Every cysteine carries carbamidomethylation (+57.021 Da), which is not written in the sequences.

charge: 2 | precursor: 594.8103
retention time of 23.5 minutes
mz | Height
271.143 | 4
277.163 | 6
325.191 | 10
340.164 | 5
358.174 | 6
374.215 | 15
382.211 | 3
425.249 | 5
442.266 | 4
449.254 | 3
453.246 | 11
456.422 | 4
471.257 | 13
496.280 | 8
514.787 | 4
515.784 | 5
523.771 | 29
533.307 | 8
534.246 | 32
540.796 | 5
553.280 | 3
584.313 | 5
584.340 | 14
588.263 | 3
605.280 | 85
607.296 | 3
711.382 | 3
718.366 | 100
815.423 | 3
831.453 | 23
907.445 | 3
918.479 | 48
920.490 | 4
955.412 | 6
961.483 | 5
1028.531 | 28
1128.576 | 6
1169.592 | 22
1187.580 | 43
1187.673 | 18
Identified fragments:
* 271.143 = b3+
* 340.164 = b4-H2O+
* 358.174 = b4+
* 374.215 = y4+
* 442.266 = internal QSLL
* 453.246 = b5-H2O+
* 471.257 = b5+
* 523.771 = y10++
* 534.246 = y5+
* 584.340 = b6+
* 588.263 = y6-NH3+
* 605.280 = y6+
* 718.366 = y7+
* 815.423 = b8+
* 831.453 = y8+
* 918.479 = y9+
* 1028.531 = y10-H2O+
Peptide call: AAQSLLACGAAR
Chance of being right: 0.99
Modifications: only the fixed ones
Calculated monoisotopic mass: 1187.6081 Da
Precursor error: -1.7 ppm
Explained intensity: 70%
Cleavages seen: 7 of 11
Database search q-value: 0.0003
Observed mass: 1187.606 Da
Order not shown by the fragments: G9-R12

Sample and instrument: Origin (species): Bos taurus. Recorded for this sample: material: feces; setting: rewilded free-ranging herd, forest and coastal foraging; extract: microbial cell protein, in-gel tryptic digest. Digestion: trypsin. Run on timsTOF Pro.